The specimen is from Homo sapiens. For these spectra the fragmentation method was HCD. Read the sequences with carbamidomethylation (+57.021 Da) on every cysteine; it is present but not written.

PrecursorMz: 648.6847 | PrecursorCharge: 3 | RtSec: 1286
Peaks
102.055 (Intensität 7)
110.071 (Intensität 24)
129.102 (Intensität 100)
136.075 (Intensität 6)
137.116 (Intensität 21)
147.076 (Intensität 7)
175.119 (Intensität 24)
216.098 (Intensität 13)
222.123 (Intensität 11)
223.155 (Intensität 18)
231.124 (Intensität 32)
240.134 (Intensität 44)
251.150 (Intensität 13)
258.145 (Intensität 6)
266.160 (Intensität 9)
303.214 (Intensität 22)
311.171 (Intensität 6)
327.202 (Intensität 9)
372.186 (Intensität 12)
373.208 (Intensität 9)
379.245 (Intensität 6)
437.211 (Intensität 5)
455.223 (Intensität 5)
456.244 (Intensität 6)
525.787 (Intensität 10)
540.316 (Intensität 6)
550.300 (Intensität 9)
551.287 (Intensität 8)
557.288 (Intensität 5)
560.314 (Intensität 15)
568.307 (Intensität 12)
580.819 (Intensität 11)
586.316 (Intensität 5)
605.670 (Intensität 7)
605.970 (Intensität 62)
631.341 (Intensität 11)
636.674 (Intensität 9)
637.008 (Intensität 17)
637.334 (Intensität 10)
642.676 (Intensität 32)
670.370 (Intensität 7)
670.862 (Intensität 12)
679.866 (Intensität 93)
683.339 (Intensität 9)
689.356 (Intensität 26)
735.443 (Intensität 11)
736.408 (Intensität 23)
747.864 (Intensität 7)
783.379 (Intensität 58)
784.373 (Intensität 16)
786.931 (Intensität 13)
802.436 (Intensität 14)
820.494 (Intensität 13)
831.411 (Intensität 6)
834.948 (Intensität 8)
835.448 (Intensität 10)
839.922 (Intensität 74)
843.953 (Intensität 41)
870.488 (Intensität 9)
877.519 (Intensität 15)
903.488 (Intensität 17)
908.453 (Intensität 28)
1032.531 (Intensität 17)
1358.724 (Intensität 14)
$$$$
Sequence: EKNTLPTKETIEQEKR
Estimated confidence: 0.99
Runners-up: -
Modified residues: none; Elemental formula: C82H142N24O30; Error: -0.1 ppm; Intensity explained: 45%; From protein: Thymosin beta-10 (TMSB10, P63313); Protein positions: 25-40; Organism: Homo sapiens; Observed mass: 1943.032 Da; Order not shown by the fragments: Q13-E14
Labelled peaks: 679.866 (y(11)^2), 240.134 (b(2)-18), 843.953 (y(14)^2), 642.676 (parent-18^3), 689.356 (y(5)), 175.119 (y(1)), 736.408 (y(12)^2), 303.214 (y(2)), 903.488 (y(7)), 1032.531 (y(8)), 560.314 (y(4)), 1358.724 (y(11)), 802.436 (y(6)), 216.098 (internal NT), 786.931 (y(13)^2), 372.186 (b(3)), 568.307 (b(5)-18), 670.862 (y(11)-18^2), 631.341 (y(10)^2), 580.819 (y(9)^2), 835.448 (y(14)-18^2 iso1), 327.202 (internal PTK), 834.948 (y(14)-18^2), 102.055 (a(1)), 605.670 (y(15)^3), 456.244 (internal PTKE), 258.145 (b(2)), 557.288 (internal PTKET), 455.223 (b(4)-18), 586.316 (b(5))